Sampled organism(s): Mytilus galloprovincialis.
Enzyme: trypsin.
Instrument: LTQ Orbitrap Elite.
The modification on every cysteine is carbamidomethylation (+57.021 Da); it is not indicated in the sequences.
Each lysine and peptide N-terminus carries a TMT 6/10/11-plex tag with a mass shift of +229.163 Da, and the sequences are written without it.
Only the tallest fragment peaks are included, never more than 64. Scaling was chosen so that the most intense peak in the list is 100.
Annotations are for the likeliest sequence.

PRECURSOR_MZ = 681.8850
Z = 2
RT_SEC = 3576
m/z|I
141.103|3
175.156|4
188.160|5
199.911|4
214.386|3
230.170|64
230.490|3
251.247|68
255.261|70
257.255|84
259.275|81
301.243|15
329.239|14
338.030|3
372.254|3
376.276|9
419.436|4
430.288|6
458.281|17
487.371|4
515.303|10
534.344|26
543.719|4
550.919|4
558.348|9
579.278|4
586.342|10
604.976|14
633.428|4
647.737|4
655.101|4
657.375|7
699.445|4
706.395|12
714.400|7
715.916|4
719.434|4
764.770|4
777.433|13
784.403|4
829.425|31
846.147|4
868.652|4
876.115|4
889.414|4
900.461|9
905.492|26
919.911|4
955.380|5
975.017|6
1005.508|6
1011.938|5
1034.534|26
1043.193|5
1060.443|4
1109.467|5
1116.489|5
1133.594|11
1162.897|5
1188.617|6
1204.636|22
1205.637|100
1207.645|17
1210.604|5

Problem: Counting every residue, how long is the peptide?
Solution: Peptide length = 10 residues.

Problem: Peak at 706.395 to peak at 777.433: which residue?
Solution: Peak-to-peak difference 71.038; matches alanine (A), residue mass 71.037.

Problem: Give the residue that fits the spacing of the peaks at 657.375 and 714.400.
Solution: The gap equals 57.025 and corresponds to glycine (G), which has a residue mass of 57.021.

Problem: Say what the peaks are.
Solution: y1 +K at 376.276, y3 +AS at 534.344, y5 +GD at 706.395, y6 +A at 777.433, y8 +GA at 905.492, y9 +E at 1034.534, b1 +V at 329.239, b2 +E at 458.281, b3 +G at 515.303, b4 +A at 586.342, b5 +A at 657.375, b6 +G at 714.400, b7 +D at 829.425, b8 +A at 900.461, a1 at 301.243, a2 at 430.288, a4 at 558.348, intact tag at 230.170

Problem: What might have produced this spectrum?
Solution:
* VEGAAGDASK (confidence 0.99)

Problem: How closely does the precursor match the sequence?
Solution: Since the calculated m/z is 681.8851, the error works out to -0.1 ppm.

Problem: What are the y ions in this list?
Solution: y1, y3, y5, y6, y8 and y9.

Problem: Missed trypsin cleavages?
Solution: Missed sites: 0.